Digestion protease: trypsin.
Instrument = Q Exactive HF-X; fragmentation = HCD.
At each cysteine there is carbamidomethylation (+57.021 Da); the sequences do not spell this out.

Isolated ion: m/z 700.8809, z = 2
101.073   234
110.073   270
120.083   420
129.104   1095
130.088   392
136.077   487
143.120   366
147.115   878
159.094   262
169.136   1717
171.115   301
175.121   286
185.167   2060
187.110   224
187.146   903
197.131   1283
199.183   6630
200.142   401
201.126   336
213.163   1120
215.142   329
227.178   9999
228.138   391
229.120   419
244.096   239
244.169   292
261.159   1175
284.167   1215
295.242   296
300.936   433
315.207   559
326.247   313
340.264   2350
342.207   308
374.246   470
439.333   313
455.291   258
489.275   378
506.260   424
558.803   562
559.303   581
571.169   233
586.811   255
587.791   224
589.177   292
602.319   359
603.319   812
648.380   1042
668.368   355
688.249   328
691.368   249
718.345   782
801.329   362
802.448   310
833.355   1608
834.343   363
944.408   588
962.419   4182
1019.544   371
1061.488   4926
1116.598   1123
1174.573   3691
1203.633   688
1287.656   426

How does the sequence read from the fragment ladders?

The precursor's neutral mass is 1399.747 Da, given m/z 700.8809 and charge 2+.

y series, read from the C-terminus, starting from water plus a proton (19.018):
y1 147.115: +128.097 = K
y2 261.159: +114.044 = N
y3 374.246: +113.087 = L/I
y4 489.275: +115.029 = D
y5 603.319: +114.044 = N
y6 718.345: +115.026 = D
y8 962.419: +244.074 = a gap that fits D + E, or M(+15.99) + P (order open)
y9 1061.488: +99.069 = V
y10 1174.573: +113.085 = L/I
y11 1287.656: +113.083 = L/I
Remaining mass between the last y ion and MH+: 113.10 = L/I

From the N-terminus, the b series, with one proton (1.007) as its origin:
b2 227.178: +226.171 = perhaps L/I + L/I
b3 340.264: +113.086 = L/I
b4 439.333: +99.069 = V

These singly charged ions give only part of the sequence: LLLV[244.074]DNDLNK. L is written for L/I.

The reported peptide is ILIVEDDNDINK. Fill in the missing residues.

Gap 244.074 -> ED (244.070)
Whole peptide: calculated 1399.719 Da, measured 1399.747.

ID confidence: fairly high, 90%
Ion assignments: {"147.115": "y1 +K", "261.159": "y2 +N", "374.246": "y3 +I", "489.275": "y4 +D", "603.319": "y5 +N", "718.345": "y6 +D", "962.419": "y8 +ED", "1061.488": "y9 +V", "1174.573": "y10 +I", "587.791": "y10++", "1287.656": "y11 +L", "227.178": "b2 +IL", "340.264": "b3 +I", "439.333": "b4 +V", "129.104": "y1-H2O", "130.088": "y1-NH3", "944.408": "y8-H2O", "199.183": "a2", "185.167": "int. IV-CO", "200.142": "int. IN-CO", "201.126": "int. VE-CO", "213.163": "int. IV", "228.138": "int. IN", "229.120": "int. VE", "326.247": "int. LIV", "342.207": "int. IVE", "455.291": "int. LIVE"}